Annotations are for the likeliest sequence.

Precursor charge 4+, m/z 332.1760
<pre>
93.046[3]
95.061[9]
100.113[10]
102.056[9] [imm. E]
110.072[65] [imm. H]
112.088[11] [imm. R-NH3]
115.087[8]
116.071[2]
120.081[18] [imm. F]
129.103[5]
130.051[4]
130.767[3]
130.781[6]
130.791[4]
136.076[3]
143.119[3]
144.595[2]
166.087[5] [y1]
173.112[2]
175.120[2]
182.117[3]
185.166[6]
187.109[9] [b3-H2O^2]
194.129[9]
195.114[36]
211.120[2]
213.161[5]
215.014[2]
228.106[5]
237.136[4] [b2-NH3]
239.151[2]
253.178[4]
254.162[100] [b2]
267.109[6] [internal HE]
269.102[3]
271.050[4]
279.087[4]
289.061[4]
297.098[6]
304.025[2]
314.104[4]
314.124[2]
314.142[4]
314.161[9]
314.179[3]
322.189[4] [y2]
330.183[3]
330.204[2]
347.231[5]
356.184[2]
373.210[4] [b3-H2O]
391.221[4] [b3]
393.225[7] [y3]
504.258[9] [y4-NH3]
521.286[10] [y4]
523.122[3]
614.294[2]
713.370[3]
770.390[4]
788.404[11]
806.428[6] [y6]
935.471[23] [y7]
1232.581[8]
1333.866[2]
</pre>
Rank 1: RPHEERQARF [very high]
Modifications: none
Formula: C56H88N22O16
Explained intensity: 56%
Bond coverage: 7 of 9
Protein: Core-binding factor subunit beta (CBFB, Q13951)
Species: Homo sapiens
Observed mass: 1324.675 Da
Order not shown by the fragments: R1-P2, E5-R6

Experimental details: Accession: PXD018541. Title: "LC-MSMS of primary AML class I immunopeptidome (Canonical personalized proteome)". Organism: Homo sapiens. The sample: material: leukemic blasts; clinical group: acute myeloid leukemia; extract: MHC class I peptides. Which protease was used? None; the peptides were measured undigested. Instrument for these spectra: Q Exactive HF.